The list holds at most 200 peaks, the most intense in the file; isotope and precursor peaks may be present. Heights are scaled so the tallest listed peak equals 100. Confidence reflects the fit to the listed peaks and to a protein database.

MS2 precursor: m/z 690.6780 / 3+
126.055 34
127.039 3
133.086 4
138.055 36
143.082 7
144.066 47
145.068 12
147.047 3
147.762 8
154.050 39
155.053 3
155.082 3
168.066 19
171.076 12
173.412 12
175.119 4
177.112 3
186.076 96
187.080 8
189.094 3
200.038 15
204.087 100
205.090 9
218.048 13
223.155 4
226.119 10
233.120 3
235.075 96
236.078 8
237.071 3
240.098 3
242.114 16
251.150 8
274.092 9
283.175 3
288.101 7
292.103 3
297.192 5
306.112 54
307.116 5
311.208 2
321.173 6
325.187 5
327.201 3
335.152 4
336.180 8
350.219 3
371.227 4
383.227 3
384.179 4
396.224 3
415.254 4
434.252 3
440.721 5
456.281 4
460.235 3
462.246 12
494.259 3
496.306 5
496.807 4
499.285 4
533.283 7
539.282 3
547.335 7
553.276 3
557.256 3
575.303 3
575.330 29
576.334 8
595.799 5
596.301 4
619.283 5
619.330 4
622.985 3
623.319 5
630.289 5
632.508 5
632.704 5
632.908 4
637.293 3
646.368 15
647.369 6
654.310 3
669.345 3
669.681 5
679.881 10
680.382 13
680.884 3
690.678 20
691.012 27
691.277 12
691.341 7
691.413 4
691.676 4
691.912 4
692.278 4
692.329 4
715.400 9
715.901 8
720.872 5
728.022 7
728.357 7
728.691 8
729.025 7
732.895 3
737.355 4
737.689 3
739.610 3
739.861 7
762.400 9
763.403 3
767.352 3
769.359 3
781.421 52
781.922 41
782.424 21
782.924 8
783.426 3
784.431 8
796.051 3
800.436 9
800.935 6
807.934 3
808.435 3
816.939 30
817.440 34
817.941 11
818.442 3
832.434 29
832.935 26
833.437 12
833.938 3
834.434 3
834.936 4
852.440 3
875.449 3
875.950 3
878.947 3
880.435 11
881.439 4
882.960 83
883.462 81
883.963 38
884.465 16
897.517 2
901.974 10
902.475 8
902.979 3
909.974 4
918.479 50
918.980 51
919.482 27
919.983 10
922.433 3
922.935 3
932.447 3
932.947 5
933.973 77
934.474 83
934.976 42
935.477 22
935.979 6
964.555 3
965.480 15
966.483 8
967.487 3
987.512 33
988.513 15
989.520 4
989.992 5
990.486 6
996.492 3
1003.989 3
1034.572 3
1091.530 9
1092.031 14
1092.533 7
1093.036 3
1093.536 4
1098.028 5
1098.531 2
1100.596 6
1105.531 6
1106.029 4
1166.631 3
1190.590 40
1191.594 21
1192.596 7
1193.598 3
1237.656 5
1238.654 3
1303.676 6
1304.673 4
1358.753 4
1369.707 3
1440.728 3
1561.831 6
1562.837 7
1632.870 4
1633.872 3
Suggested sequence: SM[Oxidation]APGAVHLPQPVS[HexNAc]T[HexNAc]R
Match confidence: toss-up, 40%
Runners-up: anything else - toss-up, 60%
Neutral mass: 2069.012 Da
Fragment assignments: [(175.119, "y1 +R"), (769.359, "y3 +S[HexNAc]T[HexNAc]"), (965.480, "y5 +PV"), (1190.590, "y7 +PQ"), (595.799, "y7²⁺"), (1303.676, "y8 +L"), (1440.728, "y9 +H"), (720.872, "y9²⁺"), (882.960, "y13²⁺"), (918.479, "y14²⁺ +A"), (235.075, "b2 +SM[Oxidation]"), (306.112, "b3 +A"), (630.289, "b7"), (767.352, "b8 +H"), (384.179, "b8²⁺"), (880.435, "b9 +L"), (440.721, "b9²⁺"), (553.276, "b11²⁺ +PQ"), (909.974, "y14-NH3²⁺"), (171.076, "b2-CH4SO"), (242.114, "b3-CH4SO"), (288.101, "b3-H2O"), (852.440, "a9"), (669.345, "parent-CH4SO³⁺"), (690.678, "parent³⁺"), (226.119, "internal APG"), (325.187, "internal QPV"), (350.219, "internal VHL"), (462.246, "internal PGAVH"), (575.330, "internal PGAVHL"), (236.078, "b2 iso1"), (307.116, "b3 iso1"), (576.334, "internal PGAVHL iso1"), (596.301, "y7²⁺ iso1"), (669.681, "parent-CH4SO³⁺ iso1"), (691.012, "parent³⁺ iso1"), (691.341, "parent³⁺ iso2"), (691.676, "parent³⁺ iso3"), (881.439, "b9 iso1"), (883.462, "y13²⁺ iso1"), (883.963, "y13²⁺ iso2"), (884.465, "y13²⁺ iso3"), (918.980, "y14²⁺ iso1"), (919.482, "y14²⁺ iso2"), (919.983, "y14²⁺ iso3"), (966.483, "y5 iso1"), (967.487, "y5 iso2"), (1191.594, "y7 iso1"), (1192.596, "y7 iso2"), (1193.598, "y7 iso3"), (1304.673, "y8 iso1")]

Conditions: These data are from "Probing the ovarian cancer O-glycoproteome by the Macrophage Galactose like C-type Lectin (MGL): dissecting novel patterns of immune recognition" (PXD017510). Source organism: Homo sapiens. Experimental condition: strain: OVCAR-3; material: secretome (conditioned culture medium); genotype: COSMC knockout (SimpleCell); medium: RPMI 1640 with 10% fetal calf serum; health: ovarian cancer; extract: VVA lectin weak affinity chromatography Tn-glycopeptide enrichment. Peptides were produced with trypsin as the protease. Precursors were fragmented using HCD; instrument: Orbitrap Fusion.